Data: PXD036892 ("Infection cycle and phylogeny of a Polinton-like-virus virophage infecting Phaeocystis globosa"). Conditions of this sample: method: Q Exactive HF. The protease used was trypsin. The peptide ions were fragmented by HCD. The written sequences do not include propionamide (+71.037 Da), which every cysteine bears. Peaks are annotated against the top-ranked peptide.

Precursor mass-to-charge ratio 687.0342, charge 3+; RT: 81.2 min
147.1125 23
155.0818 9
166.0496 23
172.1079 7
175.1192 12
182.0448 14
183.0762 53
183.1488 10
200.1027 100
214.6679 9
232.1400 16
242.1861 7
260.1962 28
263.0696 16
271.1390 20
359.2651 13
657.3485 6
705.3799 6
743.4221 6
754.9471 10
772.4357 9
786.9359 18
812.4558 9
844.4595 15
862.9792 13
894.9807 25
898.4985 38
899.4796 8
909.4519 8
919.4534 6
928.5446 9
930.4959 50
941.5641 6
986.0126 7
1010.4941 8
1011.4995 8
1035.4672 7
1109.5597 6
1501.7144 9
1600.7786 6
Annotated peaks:
  147.1125 y1
  172.1079 a2
  183.0762 b2-NH3
  200.1027 b2
  242.1861 y2-H2O
  260.1962 y2
  271.1390 b3
  359.2651 y3
  743.4221 y14^2
  786.9359 y15^2
  812.4558 y16-CH4SO^2
  844.4595 y16^2
  862.9792 y17-CH4SO^2
  894.9807 y17^2
  898.4985 y18-CH4SO^2
  930.4959 y18^2
  941.5641 y9
  986.0126 y19-NH3^2
Suggested sequence: AQATDSGM[+15.9949]AIRPLTAAEVLK
Confidence: good, 90%
Other candidates: none close
Monoisotopic mass: 2058.0779 Da
Matched intensity: 67%
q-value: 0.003
Protein: ABC transporter domain-containing protein (PANT1444_LOCUS4614, A0A7S0E6W2)